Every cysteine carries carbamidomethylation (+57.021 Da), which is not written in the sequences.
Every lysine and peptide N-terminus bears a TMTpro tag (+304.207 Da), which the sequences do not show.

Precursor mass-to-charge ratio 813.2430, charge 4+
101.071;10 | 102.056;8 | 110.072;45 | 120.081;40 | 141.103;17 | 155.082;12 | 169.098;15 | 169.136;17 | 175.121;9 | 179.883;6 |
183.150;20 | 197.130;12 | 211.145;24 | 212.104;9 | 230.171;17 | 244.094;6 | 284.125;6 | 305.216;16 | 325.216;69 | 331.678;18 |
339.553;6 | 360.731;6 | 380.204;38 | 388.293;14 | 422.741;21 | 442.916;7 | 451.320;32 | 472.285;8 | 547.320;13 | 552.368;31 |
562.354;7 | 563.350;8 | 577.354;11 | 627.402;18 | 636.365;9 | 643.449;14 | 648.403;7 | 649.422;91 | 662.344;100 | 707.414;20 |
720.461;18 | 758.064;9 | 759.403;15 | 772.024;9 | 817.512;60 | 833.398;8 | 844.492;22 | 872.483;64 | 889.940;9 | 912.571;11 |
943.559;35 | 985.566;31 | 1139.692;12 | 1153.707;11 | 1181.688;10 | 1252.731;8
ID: NQDPIIPVPLKGQDPLVPAPTK
P(correct): 99%
Formula: C131[13C]21H252N30[15N]6O40
Theoretical neutral mass: 3248.9318 Da
Cleavages seen: 12 of 21
Protein: Microtubule-associated protein 6 (Map6, Q7TSJ2)
Location: 841-862
Protein's organism: Mus musculus
Peak labels: b3 = 662.344 | y3 = 649.422 | y3²⁺ = 325.216 | b5 = 872.483 | y5 = 817.512 | int. PLKGQD = 943.559 | y1 = 451.320 | y2 = 552.368 | b6 = 985.566 | int. PI = 211.145 | a5 = 844.492 | int. PI-CO = 183.150 | y4 = 720.461 | int. PA-CO = 141.103 | int. PV-CO = 169.136 | tag ion = 305.216 | b4 = 759.403 | int. PA = 169.098 | int. PLK = 643.449 | b2 = 547.320 | int. PV = 197.130 | b11²⁺ = 912.571 | imm Q = 101.071 | b8 = 1181.688 | int. QD = 244.094 | y4²⁺ = 360.731

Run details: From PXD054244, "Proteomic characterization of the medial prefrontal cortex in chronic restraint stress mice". The sample was obtained from Mus musculus. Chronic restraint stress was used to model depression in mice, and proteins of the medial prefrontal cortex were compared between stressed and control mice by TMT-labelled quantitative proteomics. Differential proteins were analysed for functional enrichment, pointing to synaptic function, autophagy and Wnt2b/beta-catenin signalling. Conditions of this sample: material: medial prefrontal cortex. Digestion: trypsin. Measurements were performed with Orbitrap Fusion Lumos as the instrument.